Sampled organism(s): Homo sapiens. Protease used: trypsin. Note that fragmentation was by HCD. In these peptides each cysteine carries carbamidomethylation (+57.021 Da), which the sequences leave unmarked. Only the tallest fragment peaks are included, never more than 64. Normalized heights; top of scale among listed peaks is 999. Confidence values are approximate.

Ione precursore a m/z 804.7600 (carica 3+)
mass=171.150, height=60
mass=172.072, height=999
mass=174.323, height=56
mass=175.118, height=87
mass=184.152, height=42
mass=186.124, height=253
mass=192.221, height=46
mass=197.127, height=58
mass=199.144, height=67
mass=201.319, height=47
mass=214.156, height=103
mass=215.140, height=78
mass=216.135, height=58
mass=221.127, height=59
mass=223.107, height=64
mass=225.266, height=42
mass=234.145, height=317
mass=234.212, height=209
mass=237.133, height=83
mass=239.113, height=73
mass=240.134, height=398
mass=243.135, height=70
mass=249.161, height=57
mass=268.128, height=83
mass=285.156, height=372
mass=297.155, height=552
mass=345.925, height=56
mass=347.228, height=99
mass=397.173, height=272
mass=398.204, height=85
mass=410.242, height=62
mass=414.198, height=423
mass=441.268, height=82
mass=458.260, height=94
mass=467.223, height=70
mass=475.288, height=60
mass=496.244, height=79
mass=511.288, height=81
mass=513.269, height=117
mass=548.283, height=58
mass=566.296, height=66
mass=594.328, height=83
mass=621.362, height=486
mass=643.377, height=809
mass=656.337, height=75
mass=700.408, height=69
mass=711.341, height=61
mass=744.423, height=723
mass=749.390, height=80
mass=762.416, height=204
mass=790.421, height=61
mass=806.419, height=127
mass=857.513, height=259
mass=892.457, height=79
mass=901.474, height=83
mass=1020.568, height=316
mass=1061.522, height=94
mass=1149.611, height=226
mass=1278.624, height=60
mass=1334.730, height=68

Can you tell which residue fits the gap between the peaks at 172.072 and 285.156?
The match is leucine or isoleucine (L/I): gap 113.084, residue mass 113.084.

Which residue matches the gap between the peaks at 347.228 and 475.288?
The peaks are 128.060 apart, matching glutamine (Q) with residue mass 128.059.

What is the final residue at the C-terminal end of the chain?
K, that is, lysine.

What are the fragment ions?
{"b1": 172.072, "y6": 643.377, "y7": 744.423, "int(PAQ)": 297.155, "b3": 414.198, "b2": 285.156, "y2": 234.145, "y9": 1020.568, "b3-NH3": 397.173, "y8": 857.513, "int(GK)": 186.124, "y10": 1149.611, "b4": 513.269, "y3": 347.228, "b9-NH3": 1061.522, "y4-NH3": 458.260, "int(TPAQ)": 398.204, "b2-NH3": 268.128, "b5-H2O": 594.328, "int(VH)": 237.133, "int(LEVV)": 441.268, "b6": 749.390, "b4-NH3": 496.244, "y16-NH3++": 892.457, "int(TL)": 215.140, "int(HT)": 239.113, "int(LE)": 243.135, "int(HTLD)": 467.223, "y12": 1334.730, "int(VV)": 199.144, "int(PAQI)": 410.242, "int(VV-CO)": 171.150, "y4": 475.288, "y2-H2O": 216.135, "int(TL-H2O)": 197.127}

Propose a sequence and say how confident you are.
[Carbamyl]-QLEVVHTLDGKEYITPAQISK
Est. probability: 90%
Alternatives: -